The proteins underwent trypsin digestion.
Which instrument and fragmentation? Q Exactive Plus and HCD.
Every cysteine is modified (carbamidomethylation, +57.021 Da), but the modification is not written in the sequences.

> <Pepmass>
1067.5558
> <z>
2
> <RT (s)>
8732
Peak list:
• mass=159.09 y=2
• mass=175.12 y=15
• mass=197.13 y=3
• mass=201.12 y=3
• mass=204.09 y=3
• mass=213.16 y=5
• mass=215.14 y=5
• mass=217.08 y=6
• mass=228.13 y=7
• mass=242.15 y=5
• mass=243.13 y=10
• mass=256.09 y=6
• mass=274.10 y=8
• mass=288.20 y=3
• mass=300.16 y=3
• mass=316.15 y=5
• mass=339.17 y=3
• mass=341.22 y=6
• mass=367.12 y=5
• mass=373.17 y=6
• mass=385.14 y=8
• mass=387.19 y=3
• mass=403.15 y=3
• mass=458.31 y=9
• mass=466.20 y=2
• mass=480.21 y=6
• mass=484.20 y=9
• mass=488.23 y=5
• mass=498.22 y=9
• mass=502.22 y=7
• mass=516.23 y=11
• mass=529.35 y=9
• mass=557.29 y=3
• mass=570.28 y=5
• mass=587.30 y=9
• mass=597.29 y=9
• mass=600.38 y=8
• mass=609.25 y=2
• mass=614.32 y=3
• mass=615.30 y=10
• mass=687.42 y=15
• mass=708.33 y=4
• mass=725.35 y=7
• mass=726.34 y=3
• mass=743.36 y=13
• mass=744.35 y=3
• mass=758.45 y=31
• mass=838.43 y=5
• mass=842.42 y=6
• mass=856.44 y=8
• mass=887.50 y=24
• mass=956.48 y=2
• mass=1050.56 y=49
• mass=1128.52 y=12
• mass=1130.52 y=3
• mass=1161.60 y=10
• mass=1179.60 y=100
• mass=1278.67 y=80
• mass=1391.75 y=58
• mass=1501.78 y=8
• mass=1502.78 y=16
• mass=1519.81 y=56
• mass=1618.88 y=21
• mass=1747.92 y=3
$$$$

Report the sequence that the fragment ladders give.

Since the precursor at m/z 1067.5558 has charge 2+, its neutral mass is 2133.097 Da.

In the y series, reading runs from the C-terminus and begins at water plus a proton (19.018):
y1 175.12: +156.10 = R
y2 288.20: +113.08 = L/I
y4 458.31: +170.11 = maybe A + V, or G + L/I; order not shown
y5 529.35: +71.04 = A
y6 600.38: +71.03 = A
y7 687.42: +87.04 = S
y8 758.45: +71.03 = A
y9 887.50: +129.05 = E
y10 1050.56: +163.06 = Y
y11 1179.60: +129.04 = E
y12 1278.67: +99.07 = V
y13 1391.75: +113.08 = L/I
y14 1519.81: +128.06 = Q
y15 1618.88: +99.07 = V
y16 1747.92: +129.04 = E
Gap between the last y ion and the whole peptide (MH+): 386.18 = a gap that this step does not resolve

b-ion series, N-terminus onward, starting at 1.007 (a proton):
b2 243.13: +242.12 = maybe E + L/I, or K + N; order not shown
b3 300.16: +57.03 = G
b4 387.19: +87.03 = S
b5 516.23: +129.04 = E
b6 615.30: +99.07 = V
b7 743.36: +128.06 = Q
b8 856.44: +113.08 = L/I

Putting the steps together: {242.12}GSEVQLVEYEASAA{170.11}LR. This is not a full sequence. I and L are not distinguished.

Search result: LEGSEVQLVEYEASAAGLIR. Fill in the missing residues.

242.12: LE, 242.127 by calculation
170.11: GL, 170.106 by calculation
Peptide mass: 2133.095 Da (calculated).

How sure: almost certain
Ions assigned:
y1: 175.12
internal-LV: 213.16
a2: 215.14
internal-SE: 217.08
internal-VQ: 228.13
internal-QL: 242.15
b2: 243.13
internal-EGS-H2O: 256.09
internal-EGS: 274.10
y2: 288.20
b3: 300.16
internal-SEV: 316.15
internal-VQL: 341.22
internal-GSEV: 373.17
b4: 387.19
internal-EGSE: 403.15
y4: 458.31
a5: 488.23
b5-H2O: 498.22
b5: 516.23
y5: 529.35
a6: 587.30
b6-H2O: 597.29
y6: 600.38
b6: 615.30
y7: 687.42
b7-H2O: 725.35
b7: 743.36
y8: 758.45
b8-H2O: 838.43
b8: 856.44
y9: 887.50
y10: 1050.56
y11-H2O: 1161.60
y11: 1179.60
y12: 1278.67
y13: 1391.75
y14-NH3: 1502.78
y14: 1519.81
y15: 1618.88
y16: 1747.92